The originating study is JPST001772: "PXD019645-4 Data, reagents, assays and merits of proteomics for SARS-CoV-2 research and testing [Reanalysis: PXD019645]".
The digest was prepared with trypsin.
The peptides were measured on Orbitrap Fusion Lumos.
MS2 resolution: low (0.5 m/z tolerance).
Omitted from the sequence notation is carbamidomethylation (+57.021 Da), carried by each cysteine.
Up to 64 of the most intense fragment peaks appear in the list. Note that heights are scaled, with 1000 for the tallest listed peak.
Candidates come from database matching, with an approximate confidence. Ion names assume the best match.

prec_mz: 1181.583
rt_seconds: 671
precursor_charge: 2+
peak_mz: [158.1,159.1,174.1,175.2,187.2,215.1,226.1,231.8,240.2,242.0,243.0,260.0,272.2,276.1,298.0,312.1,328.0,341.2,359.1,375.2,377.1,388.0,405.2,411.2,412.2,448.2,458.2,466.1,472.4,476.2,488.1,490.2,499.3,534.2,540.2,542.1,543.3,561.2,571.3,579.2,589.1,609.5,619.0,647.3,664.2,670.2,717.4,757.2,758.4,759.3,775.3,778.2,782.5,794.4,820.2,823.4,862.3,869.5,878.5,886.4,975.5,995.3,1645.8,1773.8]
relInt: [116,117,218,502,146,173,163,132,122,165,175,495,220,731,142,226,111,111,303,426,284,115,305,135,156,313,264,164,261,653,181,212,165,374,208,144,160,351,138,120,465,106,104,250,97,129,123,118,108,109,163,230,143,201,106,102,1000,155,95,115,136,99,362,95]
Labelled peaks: 158.1 y1-NH3; 175.2 y1; 242.0 b2-H2O; 243.0 b2-NH3; 260.0 b2; 276.1 y2; 375.2 b3; 405.2 y3; 448.2 a4; 458.2 b4-H2O; 476.2 b4; 534.2 y4; 561.2 a5; 571.3 b5-H2O; 589.1 b5; 609.5 y10²⁺; 647.3 y5; 717.4 b6; 775.3 y6; 794.4 b14²⁺; 823.4 y14²⁺; 862.3 y7; 878.5 y15-H2O²⁺; 886.4 b8-NH3; 975.5 y8; 1645.8 y14; 1773.8 y15
Proposed sequence: VCDTLQGENKELLSQLEETR
Assignment confidence: near certain, 99%
Close rivals: none in contention
Theoretical neutral mass: 2361.1482 Da
Intensity explained: 58%
Backbone bonds with an ion: 14 of 19
Neutral mass: 2361.151 Da
Order not shown by the fragments: V1-C2, G7-K10, E11-L12